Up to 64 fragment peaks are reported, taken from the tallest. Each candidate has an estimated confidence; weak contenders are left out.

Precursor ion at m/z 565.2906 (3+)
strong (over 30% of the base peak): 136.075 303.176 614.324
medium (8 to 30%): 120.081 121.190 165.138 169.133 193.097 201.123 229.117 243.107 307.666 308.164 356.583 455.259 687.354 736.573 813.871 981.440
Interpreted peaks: {"614.324": "y5", "136.075": "imm Y", "303.176": "y2", "201.123": "a2", "120.081": "imm F", "307.666": "y5 2+", "229.117": "b2", "243.107": "internal QN"}
Candidate: DILQNFSYVPVDQR
Confidence in the match: weak, 60%
Not ruled out: something unlisted (weak, 40%)
Neutral mass: 1692.850 Da

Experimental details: Species sampled: Caenorhabditis elegans. Digestion protease: trypsin. Recorded with HCD fragmentation (instrument: Orbitrap Exploris 480).